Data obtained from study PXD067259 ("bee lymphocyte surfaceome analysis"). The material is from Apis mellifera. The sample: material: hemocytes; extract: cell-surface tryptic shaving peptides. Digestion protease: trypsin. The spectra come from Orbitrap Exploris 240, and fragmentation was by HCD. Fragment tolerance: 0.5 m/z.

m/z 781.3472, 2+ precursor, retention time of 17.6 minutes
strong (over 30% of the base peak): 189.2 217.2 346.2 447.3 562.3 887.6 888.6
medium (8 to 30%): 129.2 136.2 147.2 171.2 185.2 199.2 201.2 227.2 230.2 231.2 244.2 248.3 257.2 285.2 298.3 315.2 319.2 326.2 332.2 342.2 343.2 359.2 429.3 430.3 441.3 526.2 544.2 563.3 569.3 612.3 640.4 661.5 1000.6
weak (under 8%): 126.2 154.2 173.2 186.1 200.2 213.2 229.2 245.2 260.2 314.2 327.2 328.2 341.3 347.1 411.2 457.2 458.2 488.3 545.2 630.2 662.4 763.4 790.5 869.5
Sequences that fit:
  SEDDDLPEVDQATK - near certain, 99%
Modifications: none
Formula: C63H100N16O30
Calculated monoisotopic mass: 1560.6791 Da
Error: +0.5 ppm
Matched intensity: 56%
Bond coverage: 9 of 13
Protein: Translocating chain-associated membrane protein 1-like 1 (410172, A0A7M7IJP6)
Location: 352-365
Taxon: Apis mellifera
Neutral mass: 1560.680 Da
Specificity: one end was not made by the enzyme
Fragment ions: 147.2: y1 | 248.3: y2 | 319.2: y3 | 661.5: y6 | 790.5: y7 | 887.6: y8 | 1000.6: y9 | 217.2: b2 | 332.2: b3 | 129.2: y1-H2O | 230.2: y2-H2O | 231.2: y2-NH3 | 869.5: y8-H2O | 199.2: b2-H2O | 314.2: b3-H2O | 315.2: b3-NH3 | 544.2: b5-H2O | 189.2: a2 | 429.3: y4-H2O or b4-H2O | 447.3: y4 or b4 | 562.3: b5 or y5 | 545.2: b5-H2O M+1 | 662.4: y6 M+1 | 888.6: y8 M+1